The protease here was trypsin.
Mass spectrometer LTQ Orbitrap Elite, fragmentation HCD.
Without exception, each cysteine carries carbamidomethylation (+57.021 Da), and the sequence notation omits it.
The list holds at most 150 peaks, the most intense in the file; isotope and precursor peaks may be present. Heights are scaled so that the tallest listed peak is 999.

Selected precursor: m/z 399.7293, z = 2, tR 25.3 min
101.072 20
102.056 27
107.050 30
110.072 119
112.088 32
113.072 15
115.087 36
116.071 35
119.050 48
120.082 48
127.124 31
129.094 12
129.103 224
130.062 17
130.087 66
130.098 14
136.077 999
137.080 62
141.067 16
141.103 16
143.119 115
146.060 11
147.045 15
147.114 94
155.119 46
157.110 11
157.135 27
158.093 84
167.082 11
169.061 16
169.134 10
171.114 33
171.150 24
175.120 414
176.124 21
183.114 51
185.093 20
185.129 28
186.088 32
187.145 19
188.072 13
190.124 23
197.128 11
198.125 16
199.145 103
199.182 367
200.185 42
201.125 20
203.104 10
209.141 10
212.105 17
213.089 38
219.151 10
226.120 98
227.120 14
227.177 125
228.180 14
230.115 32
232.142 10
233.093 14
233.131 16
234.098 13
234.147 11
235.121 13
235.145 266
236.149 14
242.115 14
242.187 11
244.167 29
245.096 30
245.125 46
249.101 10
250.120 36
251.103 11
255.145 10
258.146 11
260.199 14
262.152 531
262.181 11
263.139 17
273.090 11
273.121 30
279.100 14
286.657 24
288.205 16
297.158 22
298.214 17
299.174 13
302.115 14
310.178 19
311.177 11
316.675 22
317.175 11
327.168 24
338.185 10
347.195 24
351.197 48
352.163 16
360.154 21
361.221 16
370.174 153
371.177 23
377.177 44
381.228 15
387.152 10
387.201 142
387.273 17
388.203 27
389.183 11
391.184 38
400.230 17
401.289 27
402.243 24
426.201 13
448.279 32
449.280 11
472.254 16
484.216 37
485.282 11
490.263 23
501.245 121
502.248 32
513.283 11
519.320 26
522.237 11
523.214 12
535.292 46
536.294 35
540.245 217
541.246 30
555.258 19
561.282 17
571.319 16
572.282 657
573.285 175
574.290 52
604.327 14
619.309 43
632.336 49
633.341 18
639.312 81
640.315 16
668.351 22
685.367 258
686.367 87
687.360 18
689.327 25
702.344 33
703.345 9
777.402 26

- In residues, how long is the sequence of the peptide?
  7 residues long.

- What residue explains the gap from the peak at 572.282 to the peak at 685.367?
  Peak-to-peak difference 113.085; matches leucine or isoleucine (L/I), residue mass 113.084.

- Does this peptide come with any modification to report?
  The answer is no.

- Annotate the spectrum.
  112.088: imm(R-NH3); 157.110: y1-H2O; 158.093: y1-NH3; 175.120: y1; 176.124: y1 M+1; 199.182: a2; 200.185: a2 M+1; 227.177: b2; 228.180: b2 M+1; 273.121: y2-NH3; 298.214: b3; 299.174: internal-LAN; 370.174: y3-NH3; 371.177: y3-NH3 M+1; 387.201: y3; 388.203: y3 M+1; 484.216: y4-NH3; 501.245: y4; 502.248: y4 M+1; 555.258: y5-NH3; 572.282: y5; 573.285: y5 M+1; 574.290: y5 M+2; 685.367: y6; 686.367: y6 M+1

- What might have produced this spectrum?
  ILANPDR
Probability correct: 99%

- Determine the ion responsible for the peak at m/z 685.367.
  Assignment for m/z 685.367: y6, i.e. the last 6 residues (LANPDR), charge 1+.

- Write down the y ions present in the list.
  y1, y3, y4, y5 and y6.

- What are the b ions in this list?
  b2 and b3.